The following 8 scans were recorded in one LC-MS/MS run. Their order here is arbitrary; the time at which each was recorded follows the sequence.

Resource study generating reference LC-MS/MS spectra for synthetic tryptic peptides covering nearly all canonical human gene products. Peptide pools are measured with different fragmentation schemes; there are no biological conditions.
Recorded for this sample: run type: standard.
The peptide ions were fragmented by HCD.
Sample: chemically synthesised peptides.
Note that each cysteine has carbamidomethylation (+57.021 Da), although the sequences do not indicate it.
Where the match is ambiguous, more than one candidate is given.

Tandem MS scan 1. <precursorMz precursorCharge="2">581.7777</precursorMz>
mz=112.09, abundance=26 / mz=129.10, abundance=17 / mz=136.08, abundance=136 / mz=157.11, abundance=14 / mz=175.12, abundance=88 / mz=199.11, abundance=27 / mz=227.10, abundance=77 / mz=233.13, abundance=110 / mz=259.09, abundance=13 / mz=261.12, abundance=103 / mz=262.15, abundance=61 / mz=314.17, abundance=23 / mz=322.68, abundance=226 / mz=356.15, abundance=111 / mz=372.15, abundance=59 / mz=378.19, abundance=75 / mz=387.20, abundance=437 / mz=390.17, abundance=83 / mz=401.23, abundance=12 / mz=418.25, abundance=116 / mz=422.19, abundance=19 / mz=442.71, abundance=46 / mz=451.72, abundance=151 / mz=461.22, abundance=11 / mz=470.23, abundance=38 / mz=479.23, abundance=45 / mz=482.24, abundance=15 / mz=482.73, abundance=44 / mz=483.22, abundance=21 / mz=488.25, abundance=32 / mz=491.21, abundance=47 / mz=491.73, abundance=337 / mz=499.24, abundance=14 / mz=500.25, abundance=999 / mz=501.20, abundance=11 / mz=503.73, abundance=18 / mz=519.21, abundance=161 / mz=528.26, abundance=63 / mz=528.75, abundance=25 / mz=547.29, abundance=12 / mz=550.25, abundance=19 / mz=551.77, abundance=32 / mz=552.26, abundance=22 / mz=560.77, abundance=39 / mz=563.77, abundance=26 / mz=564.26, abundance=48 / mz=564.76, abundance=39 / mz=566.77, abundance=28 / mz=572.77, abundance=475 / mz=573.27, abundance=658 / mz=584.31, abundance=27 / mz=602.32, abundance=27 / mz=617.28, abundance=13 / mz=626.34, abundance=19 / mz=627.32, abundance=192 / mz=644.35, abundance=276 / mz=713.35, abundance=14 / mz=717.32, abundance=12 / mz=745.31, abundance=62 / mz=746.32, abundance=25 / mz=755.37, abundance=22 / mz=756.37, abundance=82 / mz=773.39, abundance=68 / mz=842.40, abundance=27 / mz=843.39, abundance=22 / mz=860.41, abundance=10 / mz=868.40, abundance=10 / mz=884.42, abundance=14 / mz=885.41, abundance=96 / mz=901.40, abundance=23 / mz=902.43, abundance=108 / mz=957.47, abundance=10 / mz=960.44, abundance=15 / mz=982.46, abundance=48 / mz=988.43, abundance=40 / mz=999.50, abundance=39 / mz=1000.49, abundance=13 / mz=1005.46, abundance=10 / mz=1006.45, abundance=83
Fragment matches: [(175.12, "y1"), (262.15, "y2"), (418.25, "y3"), (547.29, "y4"), (644.35, "y5"), (322.68, "y5 2+"), (773.39, "y6"), (387.20, "y6 2+"), (902.43, "y7"), (451.72, "y7 2+"), (500.25, "y8 2+"), (261.12, "b2"), (390.17, "b3"), (519.21, "b4"), (745.31, "b6"), (901.40, "b7"), (988.43, "b8"), (157.11, "y1-H2O"), (401.23, "y3-NH3"), (626.34, "y5-H2O"), (627.32, "y5-NH3"), (314.17, "y5-NH3 2+"), (756.37, "y6-NH3"), (378.19, "y6-H2O 2+"), (884.42, "y7-H2O"), (885.41, "y7-NH3"), (442.71, "y7-H2O 2+"), (982.46, "y8-NH3"), (491.73, "y8-NH3 2+"), (372.15, "b3-H2O"), (501.20, "b4-H2O"), (233.13, "a2"), (491.21, "a4"), (960.44, "a8"), (572.77, "precursor-H2O 2+"), (573.27, "precursor-NH3 2+"), (199.11, "internal-PE-CO"), (227.10, "internal-PE"), (356.15, "internal-PEE"), (112.09, "immonium R-NH3"), (136.08, "immonium Y")]
Leading candidate: YPEEPERSR
Assignment confidence: 99%
tR = 14.0 min

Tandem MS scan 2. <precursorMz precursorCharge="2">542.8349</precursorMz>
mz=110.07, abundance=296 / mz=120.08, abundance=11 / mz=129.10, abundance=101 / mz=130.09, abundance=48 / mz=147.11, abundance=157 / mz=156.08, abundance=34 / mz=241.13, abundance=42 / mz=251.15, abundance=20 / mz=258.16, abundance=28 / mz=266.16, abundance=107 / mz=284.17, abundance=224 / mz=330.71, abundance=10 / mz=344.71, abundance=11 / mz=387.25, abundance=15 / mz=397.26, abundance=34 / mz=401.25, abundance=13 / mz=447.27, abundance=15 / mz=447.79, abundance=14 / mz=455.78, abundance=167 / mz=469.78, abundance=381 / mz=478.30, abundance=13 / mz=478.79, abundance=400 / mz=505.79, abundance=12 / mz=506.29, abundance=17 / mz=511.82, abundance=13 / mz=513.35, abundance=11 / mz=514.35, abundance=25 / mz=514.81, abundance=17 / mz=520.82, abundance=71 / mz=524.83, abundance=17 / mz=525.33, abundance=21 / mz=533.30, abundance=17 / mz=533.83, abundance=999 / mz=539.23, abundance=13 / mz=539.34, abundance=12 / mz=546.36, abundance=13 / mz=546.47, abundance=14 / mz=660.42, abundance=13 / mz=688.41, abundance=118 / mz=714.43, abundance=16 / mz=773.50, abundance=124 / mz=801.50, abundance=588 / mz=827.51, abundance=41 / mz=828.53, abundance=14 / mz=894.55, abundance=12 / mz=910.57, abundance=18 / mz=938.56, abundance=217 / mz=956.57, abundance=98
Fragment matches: [(147.11, "y1"), (284.17, "y2"), (397.26, "y3"), (714.43, "y6"), (827.51, "y7"), (258.16, "b2"), (688.41, "b6"), (344.71, "b6 2+"), (801.50, "b7"), (401.25, "b7 2+"), (938.56, "b8"), (469.78, "b8 2+"), (129.10, "y1-H2O"), (130.09, "y1-NH3"), (266.16, "y2-H2O"), (241.13, "b2-NH3"), (660.42, "a6"), (773.50, "a7"), (910.57, "a8"), (533.83, "precursor-H2O 2+"), (251.15, "internal-LH"), (110.07, "immonium H"), (120.08, "immonium F")]
Leading candidate: TRLGIFLHK
Assignment confidence: 98%
tR = 29.8 min

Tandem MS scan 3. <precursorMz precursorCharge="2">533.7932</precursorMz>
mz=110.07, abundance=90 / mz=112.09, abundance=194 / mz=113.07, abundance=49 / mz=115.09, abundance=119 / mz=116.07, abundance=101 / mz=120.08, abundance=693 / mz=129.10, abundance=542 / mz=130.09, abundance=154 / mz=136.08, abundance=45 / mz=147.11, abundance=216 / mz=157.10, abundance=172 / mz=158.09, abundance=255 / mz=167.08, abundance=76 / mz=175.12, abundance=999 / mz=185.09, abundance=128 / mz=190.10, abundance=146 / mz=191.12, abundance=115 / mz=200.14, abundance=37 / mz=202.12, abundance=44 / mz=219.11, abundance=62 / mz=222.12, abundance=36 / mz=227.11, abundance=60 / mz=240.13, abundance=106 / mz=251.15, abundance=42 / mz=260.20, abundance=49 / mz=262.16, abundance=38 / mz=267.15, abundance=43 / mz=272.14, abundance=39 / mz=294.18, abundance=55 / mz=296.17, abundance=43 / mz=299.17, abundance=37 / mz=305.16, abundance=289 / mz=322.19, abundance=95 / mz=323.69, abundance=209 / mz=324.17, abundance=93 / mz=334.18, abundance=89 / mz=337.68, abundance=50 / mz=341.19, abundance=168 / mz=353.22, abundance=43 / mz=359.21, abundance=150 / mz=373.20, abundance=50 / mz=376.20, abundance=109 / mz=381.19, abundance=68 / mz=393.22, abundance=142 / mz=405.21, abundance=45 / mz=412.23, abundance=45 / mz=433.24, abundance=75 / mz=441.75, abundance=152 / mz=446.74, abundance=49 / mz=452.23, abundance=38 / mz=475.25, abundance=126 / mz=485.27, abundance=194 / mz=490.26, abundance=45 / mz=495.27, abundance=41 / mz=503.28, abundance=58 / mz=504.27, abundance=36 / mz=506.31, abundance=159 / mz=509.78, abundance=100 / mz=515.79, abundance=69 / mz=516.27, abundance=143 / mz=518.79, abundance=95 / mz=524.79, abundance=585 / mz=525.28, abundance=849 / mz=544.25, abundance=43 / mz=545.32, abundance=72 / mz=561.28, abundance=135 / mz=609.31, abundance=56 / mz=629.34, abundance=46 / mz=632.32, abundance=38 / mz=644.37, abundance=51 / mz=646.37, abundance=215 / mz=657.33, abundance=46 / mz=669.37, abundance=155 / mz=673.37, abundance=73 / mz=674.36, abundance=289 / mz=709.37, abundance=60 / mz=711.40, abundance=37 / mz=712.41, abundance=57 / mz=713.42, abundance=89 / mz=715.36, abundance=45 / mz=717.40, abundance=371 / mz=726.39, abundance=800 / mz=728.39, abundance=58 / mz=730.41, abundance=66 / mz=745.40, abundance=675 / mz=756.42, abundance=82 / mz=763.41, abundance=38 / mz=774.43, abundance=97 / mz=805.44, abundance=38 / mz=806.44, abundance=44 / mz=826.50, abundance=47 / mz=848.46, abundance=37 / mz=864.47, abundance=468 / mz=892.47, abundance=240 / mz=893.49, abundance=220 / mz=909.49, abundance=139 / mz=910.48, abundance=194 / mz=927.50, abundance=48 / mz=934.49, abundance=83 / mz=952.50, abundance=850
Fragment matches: [(175.12, "y1"), (322.19, "y2"), (393.22, "y3"), (506.31, "y4"), (669.37, "y5"), (726.39, "y6"), (441.75, "y7 2+"), (485.27, "y8 2+"), (185.09, "b2"), (341.19, "b3"), (561.28, "b5"), (674.36, "b6"), (337.68, "b6 2+"), (745.40, "b7"), (373.20, "b7 2+"), (892.47, "b8"), (446.74, "b8 2+"), (158.09, "y1-NH3"), (305.16, "y2-NH3"), (376.20, "y3-NH3"), (433.24, "y7-NH3 2+"), (952.50, "y8-NH3"), (167.08, "b2-H2O"), (324.17, "b3-NH3"), (381.19, "b4-NH3"), (544.25, "b5-NH3"), (272.14, "b5-H2O 2+"), (657.33, "b6-NH3"), (157.10, "a2"), (646.37, "a6"), (717.40, "a7"), (864.47, "a8"), (524.79, "precursor-H2O 2+"), (525.28, "precursor-NH3 2+"), (191.12, "internal-AF-CO"), (219.11, "internal-AF"), (334.18, "internal-GYL"), (405.21, "internal-GYLA"), (112.09, "immonium R-NH3"), (120.08, "immonium F"), (136.08, "immonium Y")]
Leading candidate: PSRGYLAFR
Assignment confidence: 99%
tR = 27.6 min

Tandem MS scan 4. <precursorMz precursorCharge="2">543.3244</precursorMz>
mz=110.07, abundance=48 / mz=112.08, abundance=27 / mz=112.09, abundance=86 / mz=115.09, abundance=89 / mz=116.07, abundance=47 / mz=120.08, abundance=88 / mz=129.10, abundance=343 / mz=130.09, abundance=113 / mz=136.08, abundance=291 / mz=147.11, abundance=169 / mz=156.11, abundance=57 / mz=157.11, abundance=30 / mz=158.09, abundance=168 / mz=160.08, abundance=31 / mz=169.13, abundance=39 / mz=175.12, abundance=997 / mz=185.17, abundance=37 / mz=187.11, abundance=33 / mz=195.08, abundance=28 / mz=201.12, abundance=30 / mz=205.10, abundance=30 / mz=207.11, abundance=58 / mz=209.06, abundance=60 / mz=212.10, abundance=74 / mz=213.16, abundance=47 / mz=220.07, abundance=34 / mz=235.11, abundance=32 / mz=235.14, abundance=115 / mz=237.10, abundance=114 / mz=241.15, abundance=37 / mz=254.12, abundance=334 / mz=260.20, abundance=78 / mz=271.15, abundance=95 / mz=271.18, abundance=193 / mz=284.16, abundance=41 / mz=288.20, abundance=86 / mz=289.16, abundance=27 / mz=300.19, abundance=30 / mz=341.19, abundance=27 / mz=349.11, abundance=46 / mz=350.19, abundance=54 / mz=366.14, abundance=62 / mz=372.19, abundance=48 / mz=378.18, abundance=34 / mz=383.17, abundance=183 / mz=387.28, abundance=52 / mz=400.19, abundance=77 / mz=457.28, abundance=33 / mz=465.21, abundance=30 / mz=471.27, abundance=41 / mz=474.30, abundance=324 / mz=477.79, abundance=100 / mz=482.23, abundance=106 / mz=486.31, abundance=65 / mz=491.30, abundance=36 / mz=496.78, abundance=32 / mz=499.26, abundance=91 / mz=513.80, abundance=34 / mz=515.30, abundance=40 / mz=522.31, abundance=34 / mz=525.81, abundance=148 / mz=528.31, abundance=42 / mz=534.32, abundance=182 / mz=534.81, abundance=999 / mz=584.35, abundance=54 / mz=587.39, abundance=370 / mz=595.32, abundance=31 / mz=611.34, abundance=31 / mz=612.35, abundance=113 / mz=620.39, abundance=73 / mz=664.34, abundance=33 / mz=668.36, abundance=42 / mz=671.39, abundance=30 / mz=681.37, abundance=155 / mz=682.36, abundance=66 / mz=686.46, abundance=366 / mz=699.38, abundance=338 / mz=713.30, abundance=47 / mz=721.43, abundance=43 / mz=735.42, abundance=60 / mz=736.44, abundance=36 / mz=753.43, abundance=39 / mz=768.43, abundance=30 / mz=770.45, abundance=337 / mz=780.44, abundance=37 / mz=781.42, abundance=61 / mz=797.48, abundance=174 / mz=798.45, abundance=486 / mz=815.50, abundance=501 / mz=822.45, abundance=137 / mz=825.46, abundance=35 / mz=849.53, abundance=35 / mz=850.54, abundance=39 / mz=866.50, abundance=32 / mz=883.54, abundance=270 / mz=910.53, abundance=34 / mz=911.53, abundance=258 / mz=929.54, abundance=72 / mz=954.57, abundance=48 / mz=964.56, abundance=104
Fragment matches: [(175.12, "y1"), (288.20, "y2"), (387.28, "y3"), (474.30, "y4"), (587.39, "y5"), (686.46, "y6"), (815.50, "y7"), (486.31, "y8 2+"), (271.15, "b2"), (400.19, "b3"), (499.26, "b4"), (612.35, "b5"), (699.38, "b6"), (350.19, "b6 2+"), (798.45, "b7"), (911.53, "b8"), (157.11, "y1-H2O"), (158.09, "y1-NH3"), (271.18, "y2-NH3"), (457.28, "y4-NH3"), (954.57, "y8-NH3"), (477.79, "y8-NH3 2+"), (254.12, "b2-NH3"), (383.17, "b3-NH3"), (482.23, "b4-NH3"), (595.32, "b5-NH3"), (681.37, "b6-H2O"), (682.36, "b6-NH3"), (341.19, "b6-H2O 2+"), (780.44, "b7-H2O"), (781.42, "b7-NH3"), (471.27, "a4"), (584.35, "a5"), (671.39, "a6"), (770.45, "a7"), (883.54, "a8"), (534.32, "precursor-H2O 2+"), (534.81, "precursor-NH3 2+"), (185.17, "internal-VI-CO"), (187.11, "internal-SV"), (201.12, "internal-IS"), (213.16, "internal-VI"), (300.19, "internal-VIS"), (112.09, "immonium R-NH3")]
Leading candidate: NREVISVLR
Assignment confidence: 99%
tR = 30.9 min

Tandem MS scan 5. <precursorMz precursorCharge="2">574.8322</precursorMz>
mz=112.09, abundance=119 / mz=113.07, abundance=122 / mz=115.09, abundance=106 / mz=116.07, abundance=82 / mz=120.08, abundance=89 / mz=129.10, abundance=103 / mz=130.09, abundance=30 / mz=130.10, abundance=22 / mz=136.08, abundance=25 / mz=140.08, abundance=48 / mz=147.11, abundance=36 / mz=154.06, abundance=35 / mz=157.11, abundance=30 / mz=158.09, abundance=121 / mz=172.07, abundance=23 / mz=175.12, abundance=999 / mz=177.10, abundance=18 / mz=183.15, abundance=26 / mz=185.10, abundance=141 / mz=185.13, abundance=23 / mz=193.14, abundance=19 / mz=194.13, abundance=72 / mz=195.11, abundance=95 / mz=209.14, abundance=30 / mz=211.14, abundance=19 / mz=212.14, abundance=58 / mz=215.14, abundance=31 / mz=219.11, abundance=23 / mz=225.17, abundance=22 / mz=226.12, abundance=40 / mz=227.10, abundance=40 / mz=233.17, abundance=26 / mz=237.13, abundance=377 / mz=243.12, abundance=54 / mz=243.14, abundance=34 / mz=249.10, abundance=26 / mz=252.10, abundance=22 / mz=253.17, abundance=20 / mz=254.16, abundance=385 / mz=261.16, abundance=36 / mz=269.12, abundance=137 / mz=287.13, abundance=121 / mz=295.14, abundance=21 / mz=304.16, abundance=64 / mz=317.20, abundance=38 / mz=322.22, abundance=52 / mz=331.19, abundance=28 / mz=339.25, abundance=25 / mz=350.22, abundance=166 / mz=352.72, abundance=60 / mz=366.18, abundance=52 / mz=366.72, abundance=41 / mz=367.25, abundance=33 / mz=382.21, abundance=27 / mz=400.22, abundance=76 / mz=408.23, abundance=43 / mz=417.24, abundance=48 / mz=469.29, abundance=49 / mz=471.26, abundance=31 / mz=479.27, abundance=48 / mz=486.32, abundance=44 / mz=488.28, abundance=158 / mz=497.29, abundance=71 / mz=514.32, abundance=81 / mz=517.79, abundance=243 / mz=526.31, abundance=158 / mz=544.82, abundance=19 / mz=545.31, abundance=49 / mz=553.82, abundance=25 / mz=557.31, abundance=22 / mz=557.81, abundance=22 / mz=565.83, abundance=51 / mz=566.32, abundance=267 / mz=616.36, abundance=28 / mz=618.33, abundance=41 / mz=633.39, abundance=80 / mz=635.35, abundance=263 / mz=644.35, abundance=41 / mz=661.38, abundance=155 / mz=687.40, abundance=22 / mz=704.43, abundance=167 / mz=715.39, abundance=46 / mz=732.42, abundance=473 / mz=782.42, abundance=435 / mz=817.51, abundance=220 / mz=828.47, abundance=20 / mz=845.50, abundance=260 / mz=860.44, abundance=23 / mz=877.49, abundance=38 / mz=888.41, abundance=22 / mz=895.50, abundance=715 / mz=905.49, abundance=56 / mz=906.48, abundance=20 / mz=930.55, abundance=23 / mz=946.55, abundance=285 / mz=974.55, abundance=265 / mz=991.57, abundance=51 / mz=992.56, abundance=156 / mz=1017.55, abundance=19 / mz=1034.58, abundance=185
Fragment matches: [(175.12, "y1"), (304.16, "y2"), (417.24, "y3"), (488.28, "y4"), (635.35, "y5"), (782.42, "y6"), (895.50, "y7"), (526.31, "y8 2+"), (254.16, "b2"), (514.32, "b4"), (661.38, "b5"), (331.19, "b5 2+"), (732.42, "b6"), (366.72, "b6 2+"), (845.50, "b7"), (974.55, "b8"), (157.11, "y1-H2O"), (158.09, "y1-NH3"), (287.13, "y2-NH3"), (400.22, "y3-NH3"), (471.26, "y4-NH3"), (618.33, "y5-NH3"), (877.49, "y7-H2O"), (1034.58, "y8-NH3"), (517.79, "y8-NH3 2+"), (237.13, "b2-NH3"), (350.22, "b3-NH3"), (497.29, "b4-NH3"), (644.35, "b5-NH3"), (715.39, "b6-NH3"), (828.47, "b7-NH3"), (479.27, "b8-NH3 2+"), (339.25, "a3"), (486.32, "a4"), (633.39, "a5"), (704.43, "a6"), (817.51, "a7"), (946.55, "a8"), (565.83, "precursor-H2O 2+"), (566.32, "precursor-NH3 2+"), (185.13, "internal-AL"), (215.14, "internal-LE-CO"), (219.11, "internal-FA"), (233.17, "internal-LF-CO"), (243.14, "internal-LE"), (261.16, "internal-LF"), (295.14, "internal-FF"), (366.18, "internal-FFA"), (408.23, "internal-LFF"), (112.09, "immonium R-NH3"), (120.08, "immonium F")]
Leading candidate: PRLFFALER
Assignment confidence: 99%
tR = 41.8 min

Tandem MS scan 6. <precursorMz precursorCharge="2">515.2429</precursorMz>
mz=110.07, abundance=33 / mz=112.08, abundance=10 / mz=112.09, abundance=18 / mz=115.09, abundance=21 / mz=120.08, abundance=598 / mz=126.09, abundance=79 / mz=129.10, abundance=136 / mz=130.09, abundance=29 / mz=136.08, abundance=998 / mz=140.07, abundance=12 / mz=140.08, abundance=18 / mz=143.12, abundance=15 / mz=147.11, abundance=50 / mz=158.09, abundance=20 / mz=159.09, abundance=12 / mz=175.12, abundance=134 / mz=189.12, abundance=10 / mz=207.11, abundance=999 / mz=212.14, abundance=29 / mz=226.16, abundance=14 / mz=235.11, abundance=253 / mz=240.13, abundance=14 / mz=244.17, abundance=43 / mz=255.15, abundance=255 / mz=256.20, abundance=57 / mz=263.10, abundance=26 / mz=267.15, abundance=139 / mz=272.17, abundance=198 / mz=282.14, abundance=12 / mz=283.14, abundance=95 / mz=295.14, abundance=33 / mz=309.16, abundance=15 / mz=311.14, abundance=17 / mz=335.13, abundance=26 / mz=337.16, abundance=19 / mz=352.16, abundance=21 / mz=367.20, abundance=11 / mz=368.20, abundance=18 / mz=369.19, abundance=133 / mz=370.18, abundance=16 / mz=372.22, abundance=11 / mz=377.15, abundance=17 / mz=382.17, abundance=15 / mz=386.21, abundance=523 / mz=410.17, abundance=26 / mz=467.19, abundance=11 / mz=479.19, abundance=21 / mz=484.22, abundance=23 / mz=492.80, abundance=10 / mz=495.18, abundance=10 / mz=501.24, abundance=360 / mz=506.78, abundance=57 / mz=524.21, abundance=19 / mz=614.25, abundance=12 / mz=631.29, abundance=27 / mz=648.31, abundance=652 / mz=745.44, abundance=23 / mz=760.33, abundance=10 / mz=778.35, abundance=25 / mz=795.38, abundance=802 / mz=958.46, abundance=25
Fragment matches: [(175.12, "y1"), (272.17, "y2"), (386.21, "y3"), (501.24, "y4"), (648.31, "y5"), (795.38, "y6"), (235.11, "b2"), (382.17, "b3"), (158.09, "y1-NH3"), (255.15, "y2-NH3"), (368.20, "y3-H2O"), (369.19, "y3-NH3"), (484.22, "y4-NH3"), (631.29, "y5-NH3"), (778.35, "y6-NH3"), (207.11, "a2"), (263.10, "internal-FD"), (267.15, "internal-FF-CO"), (283.14, "internal-YF-CO"), (295.14, "internal-FF"), (311.14, "internal-YF"), (377.15, "internal-FDN"), (410.17, "internal-FFD"), (524.21, "internal-FFDN"), (112.09, "immonium R-NH3"), (120.08, "immonium F"), (136.08, "immonium Y")]
Leading candidate: AYFFDNPR
Assignment confidence: 99%
tR = 35.4 min

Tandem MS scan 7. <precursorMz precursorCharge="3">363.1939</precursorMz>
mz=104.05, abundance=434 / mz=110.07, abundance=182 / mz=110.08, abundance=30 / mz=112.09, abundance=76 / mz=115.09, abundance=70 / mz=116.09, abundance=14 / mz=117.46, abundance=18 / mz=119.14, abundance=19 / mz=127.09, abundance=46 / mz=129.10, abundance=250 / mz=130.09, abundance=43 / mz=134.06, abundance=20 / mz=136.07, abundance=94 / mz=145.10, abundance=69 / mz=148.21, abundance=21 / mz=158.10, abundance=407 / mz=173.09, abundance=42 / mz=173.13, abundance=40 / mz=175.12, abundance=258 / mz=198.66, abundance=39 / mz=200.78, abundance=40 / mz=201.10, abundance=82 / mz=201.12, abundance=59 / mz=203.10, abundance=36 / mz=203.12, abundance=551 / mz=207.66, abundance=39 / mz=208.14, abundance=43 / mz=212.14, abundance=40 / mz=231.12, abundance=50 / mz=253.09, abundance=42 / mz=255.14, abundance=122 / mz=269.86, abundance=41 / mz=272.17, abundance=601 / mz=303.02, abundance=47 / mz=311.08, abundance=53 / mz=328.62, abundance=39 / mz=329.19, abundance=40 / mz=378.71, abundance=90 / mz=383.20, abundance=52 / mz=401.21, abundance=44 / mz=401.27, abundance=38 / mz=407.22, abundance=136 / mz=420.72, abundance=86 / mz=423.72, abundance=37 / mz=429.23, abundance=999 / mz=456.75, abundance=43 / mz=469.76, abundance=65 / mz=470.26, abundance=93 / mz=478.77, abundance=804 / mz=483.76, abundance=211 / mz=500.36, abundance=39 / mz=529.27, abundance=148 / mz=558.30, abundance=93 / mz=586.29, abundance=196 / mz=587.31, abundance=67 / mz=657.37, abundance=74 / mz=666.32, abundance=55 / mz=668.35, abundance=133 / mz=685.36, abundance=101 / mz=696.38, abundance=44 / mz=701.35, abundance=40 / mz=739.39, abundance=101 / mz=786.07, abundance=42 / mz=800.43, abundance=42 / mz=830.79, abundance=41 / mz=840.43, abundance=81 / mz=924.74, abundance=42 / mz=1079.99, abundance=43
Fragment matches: [(175.12, "y1"), (272.17, "y2"), (401.21, "y3"), (529.27, "y4"), (685.36, "y5"), (378.71, "y6 2+"), (429.23, "y7 2+"), (478.77, "y8 2+"), (231.12, "b2"), (255.14, "y2-NH3"), (383.20, "y3-H2O"), (668.35, "y5-NH3"), (739.39, "y6-NH3"), (840.43, "y7-NH3"), (420.72, "y7-NH3 2+"), (469.76, "y8-H2O 2+"), (470.26, "y8-NH3 2+"), (203.12, "a2"), (145.10, "internal-TA-CO"), (173.09, "internal-TA"), (173.13, "internal-VT-CO"), (201.12, "internal-VT"), (104.05, "immonium M"), (112.09, "immonium R-NH3")]
Leading candidate: MVTARQEPR
Assignment confidence: 99%
tR = 12.5 min

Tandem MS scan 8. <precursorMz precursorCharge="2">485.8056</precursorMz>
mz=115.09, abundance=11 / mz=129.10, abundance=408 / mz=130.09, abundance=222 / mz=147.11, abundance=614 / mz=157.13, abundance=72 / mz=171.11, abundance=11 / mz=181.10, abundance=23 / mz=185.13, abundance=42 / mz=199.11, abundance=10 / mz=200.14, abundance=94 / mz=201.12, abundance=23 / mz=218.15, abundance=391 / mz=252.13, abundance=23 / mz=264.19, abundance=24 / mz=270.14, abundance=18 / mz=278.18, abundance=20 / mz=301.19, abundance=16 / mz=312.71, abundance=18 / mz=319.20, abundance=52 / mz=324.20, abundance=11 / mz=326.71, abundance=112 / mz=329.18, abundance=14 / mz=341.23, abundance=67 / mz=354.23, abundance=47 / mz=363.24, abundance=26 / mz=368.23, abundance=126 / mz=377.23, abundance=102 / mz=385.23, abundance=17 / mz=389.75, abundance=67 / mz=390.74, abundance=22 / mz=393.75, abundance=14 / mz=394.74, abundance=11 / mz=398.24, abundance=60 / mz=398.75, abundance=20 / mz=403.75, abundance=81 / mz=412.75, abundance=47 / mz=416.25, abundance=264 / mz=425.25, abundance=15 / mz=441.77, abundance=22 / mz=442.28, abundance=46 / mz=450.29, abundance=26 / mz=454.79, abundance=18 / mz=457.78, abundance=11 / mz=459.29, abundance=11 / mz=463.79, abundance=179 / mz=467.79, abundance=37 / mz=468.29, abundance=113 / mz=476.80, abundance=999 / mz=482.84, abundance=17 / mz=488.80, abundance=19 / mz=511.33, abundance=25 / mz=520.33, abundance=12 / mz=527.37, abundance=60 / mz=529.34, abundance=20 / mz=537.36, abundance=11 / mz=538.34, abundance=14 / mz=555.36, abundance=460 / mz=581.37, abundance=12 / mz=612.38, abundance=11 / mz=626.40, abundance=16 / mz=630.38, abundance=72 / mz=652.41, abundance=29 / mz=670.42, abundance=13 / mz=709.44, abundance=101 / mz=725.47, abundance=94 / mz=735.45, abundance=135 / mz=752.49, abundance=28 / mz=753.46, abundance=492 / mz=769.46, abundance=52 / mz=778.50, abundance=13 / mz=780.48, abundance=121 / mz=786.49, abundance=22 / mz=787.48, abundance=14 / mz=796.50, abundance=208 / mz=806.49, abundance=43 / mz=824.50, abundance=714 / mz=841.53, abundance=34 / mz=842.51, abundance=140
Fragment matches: [(147.11, "y1"), (218.15, "y2"), (319.20, "y3"), (416.25, "y4"), (529.34, "y5"), (630.38, "y6"), (786.49, "y7"), (393.75, "y7 2+"), (450.29, "y8 2+"), (185.13, "b2"), (341.23, "b3"), (442.28, "b4"), (555.36, "b5"), (278.18, "b5 2+"), (652.41, "b6"), (326.71, "b6 2+"), (753.46, "b7"), (377.23, "b7 2+"), (824.50, "b8"), (412.75, "b8 2+"), (129.10, "y1-H2O"), (130.09, "y1-NH3"), (200.14, "y2-H2O"), (201.12, "y2-NH3"), (301.19, "y3-H2O"), (398.24, "y4-H2O"), (769.46, "y7-NH3"), (385.23, "y7-NH3 2+"), (441.77, "y8-NH3 2+"), (324.20, "b3-NH3"), (425.25, "b4-NH3"), (538.34, "b5-NH3"), (735.45, "b7-H2O"), (368.23, "b7-H2O 2+"), (806.49, "b8-H2O"), (403.75, "b8-H2O 2+"), (157.13, "a2"), (527.37, "a5"), (725.47, "a7"), (796.50, "a8"), (476.80, "precursor-H2O 2+"), (171.11, "internal-PT-CO"), (181.10, "internal-PT-H2O"), (199.11, "internal-PT"), (252.13, "internal-PTA-H2O"), (270.14, "internal-PTA"), (468.29, "internal-RTLP")]
Leading candidate: ALRTLPTAK
Assignment confidence: 99%
tR = 19.4 min